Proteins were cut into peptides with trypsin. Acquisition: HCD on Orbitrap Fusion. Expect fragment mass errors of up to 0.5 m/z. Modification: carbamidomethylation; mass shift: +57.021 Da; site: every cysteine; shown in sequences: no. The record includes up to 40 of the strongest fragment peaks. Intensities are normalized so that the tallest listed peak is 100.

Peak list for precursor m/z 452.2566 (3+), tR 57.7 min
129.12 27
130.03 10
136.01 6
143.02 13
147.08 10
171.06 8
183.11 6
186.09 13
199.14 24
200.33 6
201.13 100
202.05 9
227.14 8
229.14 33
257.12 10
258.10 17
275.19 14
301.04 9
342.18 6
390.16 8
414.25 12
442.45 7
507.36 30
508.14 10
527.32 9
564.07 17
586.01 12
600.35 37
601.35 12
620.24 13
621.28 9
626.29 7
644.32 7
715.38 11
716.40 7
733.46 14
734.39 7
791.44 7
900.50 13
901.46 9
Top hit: DLLLGKDPLDQK
Reliability: 99%
Alternative assignments: nothing close
Elemental formula: C60H103N15O20
Precursor error: -1.8 ppm
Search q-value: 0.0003
Neutral mass: 1353.748 Da
Interpreted peaks: 201.13 is a2, 600.35 is y5, 229.14 is b2, 507.36 is y9^2, 129.12 is y1-H2O, 564.07 is y10^2, 258.10 is y2-NH3, 275.19 is y2, 620.24 is y11^2, 900.50 is y8, 601.35 is y5 isotope, 715.38 is y6, 147.08 is y1, 301.04 is y8^3 or y5^2, 901.46 is y8 isotope, 390.16 is y3, 342.18 is b3